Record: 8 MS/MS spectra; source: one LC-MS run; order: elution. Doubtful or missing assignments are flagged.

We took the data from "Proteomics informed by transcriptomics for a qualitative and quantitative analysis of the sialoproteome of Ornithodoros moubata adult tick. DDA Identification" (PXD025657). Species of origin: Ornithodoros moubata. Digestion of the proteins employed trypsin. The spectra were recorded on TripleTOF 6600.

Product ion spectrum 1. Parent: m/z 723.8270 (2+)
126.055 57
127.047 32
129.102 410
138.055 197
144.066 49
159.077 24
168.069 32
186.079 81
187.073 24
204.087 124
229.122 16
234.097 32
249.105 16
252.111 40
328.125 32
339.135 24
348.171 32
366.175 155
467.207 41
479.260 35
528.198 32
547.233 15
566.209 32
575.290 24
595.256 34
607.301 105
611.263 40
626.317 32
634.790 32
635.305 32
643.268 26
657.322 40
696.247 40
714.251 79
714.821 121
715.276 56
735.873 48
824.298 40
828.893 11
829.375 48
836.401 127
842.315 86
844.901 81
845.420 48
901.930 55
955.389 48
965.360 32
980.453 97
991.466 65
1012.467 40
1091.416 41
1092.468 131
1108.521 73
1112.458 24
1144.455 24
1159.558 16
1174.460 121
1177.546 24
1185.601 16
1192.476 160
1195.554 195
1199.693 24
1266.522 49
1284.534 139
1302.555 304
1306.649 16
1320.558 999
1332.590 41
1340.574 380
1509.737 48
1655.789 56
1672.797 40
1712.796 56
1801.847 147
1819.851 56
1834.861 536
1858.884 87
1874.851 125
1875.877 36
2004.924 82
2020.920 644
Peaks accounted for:
b3-18	234.097
b3	252.111
b4	339.135
b5	467.207
y5	575.290
b7	611.263
prec-18^2	714.821
y8	836.401
y10	980.453
y11	1108.521
y12-18	1177.546
y12	1195.554
y13	1332.590
Peptide: GGHSQGSGGFQTGNR [very likely, 90%]
PTMs: none
Cleavages seen: 6 of 14
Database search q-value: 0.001
Protein match: Glycine proline-rich secreted protein (A0A1Z5LA48)
Protein's organism: Ornithodoros moubata

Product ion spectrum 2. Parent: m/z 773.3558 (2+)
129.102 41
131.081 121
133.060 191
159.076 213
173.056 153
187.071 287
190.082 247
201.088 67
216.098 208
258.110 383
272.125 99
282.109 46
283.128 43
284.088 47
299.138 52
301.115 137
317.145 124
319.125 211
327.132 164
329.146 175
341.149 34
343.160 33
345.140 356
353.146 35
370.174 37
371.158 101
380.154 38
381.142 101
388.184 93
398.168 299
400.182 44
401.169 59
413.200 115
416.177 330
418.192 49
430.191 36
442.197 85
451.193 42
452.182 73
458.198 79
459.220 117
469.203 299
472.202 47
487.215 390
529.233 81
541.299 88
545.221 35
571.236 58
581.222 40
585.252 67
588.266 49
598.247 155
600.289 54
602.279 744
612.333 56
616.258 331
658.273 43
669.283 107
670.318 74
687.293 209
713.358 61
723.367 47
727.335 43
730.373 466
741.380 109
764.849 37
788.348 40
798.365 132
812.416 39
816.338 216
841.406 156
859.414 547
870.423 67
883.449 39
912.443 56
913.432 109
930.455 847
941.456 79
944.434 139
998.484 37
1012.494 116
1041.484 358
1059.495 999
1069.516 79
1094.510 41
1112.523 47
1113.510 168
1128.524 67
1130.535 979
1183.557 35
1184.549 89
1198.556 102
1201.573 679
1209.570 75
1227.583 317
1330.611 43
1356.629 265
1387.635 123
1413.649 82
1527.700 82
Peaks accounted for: -
Peptide: no reliable match

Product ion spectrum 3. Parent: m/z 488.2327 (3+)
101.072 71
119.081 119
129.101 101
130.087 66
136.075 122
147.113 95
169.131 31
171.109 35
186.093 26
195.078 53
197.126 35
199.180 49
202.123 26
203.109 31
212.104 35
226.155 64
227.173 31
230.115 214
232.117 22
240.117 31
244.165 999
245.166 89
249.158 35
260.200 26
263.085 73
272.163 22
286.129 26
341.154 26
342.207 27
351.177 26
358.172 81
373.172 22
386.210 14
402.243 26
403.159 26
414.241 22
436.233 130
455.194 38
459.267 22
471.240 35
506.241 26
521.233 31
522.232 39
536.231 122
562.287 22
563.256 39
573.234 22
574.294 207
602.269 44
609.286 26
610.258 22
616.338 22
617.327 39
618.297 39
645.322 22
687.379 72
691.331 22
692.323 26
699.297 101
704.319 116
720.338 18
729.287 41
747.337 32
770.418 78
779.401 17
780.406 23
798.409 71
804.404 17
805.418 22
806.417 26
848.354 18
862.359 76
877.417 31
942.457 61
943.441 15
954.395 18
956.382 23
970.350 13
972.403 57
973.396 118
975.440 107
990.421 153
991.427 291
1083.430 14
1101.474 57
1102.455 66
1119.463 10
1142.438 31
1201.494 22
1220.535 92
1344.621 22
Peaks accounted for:
imm(Q)	101.072
y1-18	129.101
y1-17	130.087
imm(Y)	136.075
y1	147.113
b2-18	212.104
y2-18	226.155
b2	230.115
y2	244.165
y2 isotope	245.166
b3	358.172
int. EKD	373.172
int. QYY	455.194
b4	521.233
b9^2	610.258
y5	616.338
y6	779.401
y7	942.457
b9-18	1201.494
y10-17	1344.621
Peptide: TQQYYYEKDPK [near certain, 99%]
PTMs: none
Cleavages seen: 7 of 10
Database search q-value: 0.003
Protein match: glycogen phosphorylase (A0A1Z5L001)
Protein's organism: Ornithodoros moubata

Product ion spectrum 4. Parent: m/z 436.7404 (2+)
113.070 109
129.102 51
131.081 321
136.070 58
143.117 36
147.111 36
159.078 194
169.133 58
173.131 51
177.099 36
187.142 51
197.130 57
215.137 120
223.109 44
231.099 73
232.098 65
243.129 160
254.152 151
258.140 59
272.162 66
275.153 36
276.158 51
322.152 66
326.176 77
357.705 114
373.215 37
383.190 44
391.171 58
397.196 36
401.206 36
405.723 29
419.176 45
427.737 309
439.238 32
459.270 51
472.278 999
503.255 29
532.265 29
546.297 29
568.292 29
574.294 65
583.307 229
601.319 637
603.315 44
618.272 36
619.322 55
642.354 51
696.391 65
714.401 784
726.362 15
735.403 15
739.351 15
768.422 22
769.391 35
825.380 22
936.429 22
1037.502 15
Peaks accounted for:
y1-18	129.102
y1	147.111
a2	187.142
b2-18	197.130
b2	215.137
y2-18	258.140
y5^2	272.162
y2	276.158
b4-18	383.190
b4	401.206
prec-18^2	427.737
y4	472.278
b7	726.362
Peptide: LTDAPVEK [toss-up, 50%]

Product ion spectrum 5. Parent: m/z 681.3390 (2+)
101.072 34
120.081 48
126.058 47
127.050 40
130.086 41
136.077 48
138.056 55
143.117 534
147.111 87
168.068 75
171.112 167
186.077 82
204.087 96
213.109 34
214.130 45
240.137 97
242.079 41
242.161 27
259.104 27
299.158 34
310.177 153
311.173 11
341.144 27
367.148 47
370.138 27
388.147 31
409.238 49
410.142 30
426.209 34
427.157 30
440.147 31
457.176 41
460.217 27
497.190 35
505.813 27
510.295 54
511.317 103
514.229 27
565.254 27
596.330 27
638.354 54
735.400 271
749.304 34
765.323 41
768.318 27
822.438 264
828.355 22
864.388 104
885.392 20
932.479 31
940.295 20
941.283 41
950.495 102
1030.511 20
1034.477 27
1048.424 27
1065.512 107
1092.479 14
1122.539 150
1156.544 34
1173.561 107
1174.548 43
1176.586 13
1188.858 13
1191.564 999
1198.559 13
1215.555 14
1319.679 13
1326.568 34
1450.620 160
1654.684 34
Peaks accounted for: -
Peptide: unassigned

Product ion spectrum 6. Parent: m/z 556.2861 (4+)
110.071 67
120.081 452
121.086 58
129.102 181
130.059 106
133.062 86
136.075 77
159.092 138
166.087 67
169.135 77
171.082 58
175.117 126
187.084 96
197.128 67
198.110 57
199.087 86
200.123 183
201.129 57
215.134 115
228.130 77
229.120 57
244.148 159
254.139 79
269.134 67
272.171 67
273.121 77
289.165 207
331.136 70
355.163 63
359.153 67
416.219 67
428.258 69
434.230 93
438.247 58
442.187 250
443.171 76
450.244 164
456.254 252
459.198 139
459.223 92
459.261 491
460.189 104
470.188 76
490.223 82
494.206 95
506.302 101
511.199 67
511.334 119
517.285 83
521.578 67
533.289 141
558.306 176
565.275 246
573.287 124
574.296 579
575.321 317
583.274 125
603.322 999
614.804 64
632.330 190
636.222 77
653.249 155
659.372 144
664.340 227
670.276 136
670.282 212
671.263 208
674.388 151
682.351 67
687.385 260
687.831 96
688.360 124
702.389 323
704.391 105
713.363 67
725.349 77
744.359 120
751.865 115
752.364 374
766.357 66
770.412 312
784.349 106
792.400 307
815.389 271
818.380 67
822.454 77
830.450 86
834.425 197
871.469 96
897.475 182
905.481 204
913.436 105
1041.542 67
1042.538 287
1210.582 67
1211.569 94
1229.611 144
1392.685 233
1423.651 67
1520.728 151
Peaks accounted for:
imm(F)	120.081
imm(F) isotope	121.086
y1	175.117
int. DDK	359.153
a4	428.258
b4-18	438.247
y3	450.244
b4	456.254
y8^2	517.285
y4	565.275
b5	603.322
y5	664.340
y11-18^2	687.831
b6	702.389
y12-18^2	751.865
y12-17^2	752.364
y6	792.400
b7	830.450
y7	905.481
y11	1392.685
y12	1520.728
Peptide: RPTTFVQEDDKLQVDFQR [near certain, 99%]
PTMs: none
Cleavages seen: 11 of 17
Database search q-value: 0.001
Protein match: Lipoprotein (A0A1Z5KX70)
Protein's organism: Ornithodoros moubata

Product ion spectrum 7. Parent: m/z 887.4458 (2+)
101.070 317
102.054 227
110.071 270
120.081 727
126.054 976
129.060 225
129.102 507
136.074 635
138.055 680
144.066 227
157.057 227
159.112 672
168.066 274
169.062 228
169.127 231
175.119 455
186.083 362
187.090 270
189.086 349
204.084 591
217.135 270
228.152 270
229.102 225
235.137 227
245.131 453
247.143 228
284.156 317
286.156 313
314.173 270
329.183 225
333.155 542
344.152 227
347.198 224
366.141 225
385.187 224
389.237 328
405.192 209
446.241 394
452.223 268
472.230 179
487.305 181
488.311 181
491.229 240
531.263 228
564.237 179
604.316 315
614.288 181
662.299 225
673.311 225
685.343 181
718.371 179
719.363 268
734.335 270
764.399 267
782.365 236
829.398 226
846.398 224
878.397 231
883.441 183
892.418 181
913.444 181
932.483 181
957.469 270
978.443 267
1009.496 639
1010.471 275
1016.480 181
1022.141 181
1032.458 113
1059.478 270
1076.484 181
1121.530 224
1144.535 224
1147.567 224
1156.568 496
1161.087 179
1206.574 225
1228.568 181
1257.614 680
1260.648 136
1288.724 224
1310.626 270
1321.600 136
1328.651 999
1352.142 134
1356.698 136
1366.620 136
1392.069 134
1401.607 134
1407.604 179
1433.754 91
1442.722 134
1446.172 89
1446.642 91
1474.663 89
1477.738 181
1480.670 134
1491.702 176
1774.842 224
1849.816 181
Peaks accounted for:
imm(Q)	101.070
imm(E)	102.054
imm(F)	120.081
y1-18	129.102
imm(Y)	136.074
y3-18	329.183
b3	333.155
y3	347.198
b4	446.241
y7	718.371
y8-17	829.398
y9	1009.496
y10	1156.568
y11	1257.614
b12-18	1310.626
b12	1328.651
Peptide: FANLATFYQGNTVEAK [near certain, 99%]
PTMs: none
Cleavages seen: 8 of 15
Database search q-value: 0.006

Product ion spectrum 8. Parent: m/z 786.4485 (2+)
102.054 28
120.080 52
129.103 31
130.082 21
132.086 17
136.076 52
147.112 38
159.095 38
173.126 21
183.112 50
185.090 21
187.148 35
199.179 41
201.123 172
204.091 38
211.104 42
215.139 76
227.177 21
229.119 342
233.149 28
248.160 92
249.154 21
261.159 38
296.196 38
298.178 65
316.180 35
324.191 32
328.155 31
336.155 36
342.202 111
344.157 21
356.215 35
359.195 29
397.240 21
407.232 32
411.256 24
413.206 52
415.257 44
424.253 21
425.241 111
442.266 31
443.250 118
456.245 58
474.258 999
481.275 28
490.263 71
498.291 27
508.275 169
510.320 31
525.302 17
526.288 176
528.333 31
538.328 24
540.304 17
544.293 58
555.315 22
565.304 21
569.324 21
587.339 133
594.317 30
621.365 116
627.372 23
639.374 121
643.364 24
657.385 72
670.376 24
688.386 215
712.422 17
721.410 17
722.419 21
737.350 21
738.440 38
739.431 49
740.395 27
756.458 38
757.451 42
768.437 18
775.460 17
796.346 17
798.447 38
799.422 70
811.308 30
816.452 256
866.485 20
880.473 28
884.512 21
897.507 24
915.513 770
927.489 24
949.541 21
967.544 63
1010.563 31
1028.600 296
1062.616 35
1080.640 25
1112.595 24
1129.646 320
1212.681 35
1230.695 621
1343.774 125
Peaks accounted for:
imm(E)	102.054
y1-18	129.103
y1	147.112
a2	201.123
b2-18	211.104
b2	229.119
b3-18	324.191
b3	342.202
int. ILE	356.215
y3	359.195
a4	415.257
b4-18	425.241
b4	443.250
b5-18	538.328
b7	798.447
b9-17	1010.563
y10	1129.646
y11-18	1212.681
y11	1230.695
y12	1343.774
Peptide: DLITILEKTVSPDK [likely, 70%]